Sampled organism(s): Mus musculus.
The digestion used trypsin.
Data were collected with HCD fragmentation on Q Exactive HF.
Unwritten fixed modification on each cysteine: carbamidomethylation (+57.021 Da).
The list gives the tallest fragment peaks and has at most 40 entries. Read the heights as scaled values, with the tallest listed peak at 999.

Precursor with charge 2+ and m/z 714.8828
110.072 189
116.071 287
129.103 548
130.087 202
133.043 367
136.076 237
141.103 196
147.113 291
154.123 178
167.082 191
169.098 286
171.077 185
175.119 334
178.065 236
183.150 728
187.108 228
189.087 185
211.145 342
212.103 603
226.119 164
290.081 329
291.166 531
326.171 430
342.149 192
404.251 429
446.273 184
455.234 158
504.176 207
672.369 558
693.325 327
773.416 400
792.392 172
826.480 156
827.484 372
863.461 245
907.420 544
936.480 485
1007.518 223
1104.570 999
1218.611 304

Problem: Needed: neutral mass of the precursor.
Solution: 1427.751 Da [(m/z − 1.00728) × 2].

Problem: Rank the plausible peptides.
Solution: LPNPAYTPEISAR, 99%

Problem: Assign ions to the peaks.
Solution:
136.076  imm(Y)
175.119  y1
183.150  a2
211.145  b2
446.273  y4
672.369  y6
773.416  y7
936.480  y8
1007.518  y9
1104.570  y10
1218.611  y11
Probably co-isolated: STDCCGDNDPIDVCEIGSK (3+), giving y1 147.113, b2 189.087, y3 291.166, y4 404.251, y6 693.325, y7 792.392, y8 907.420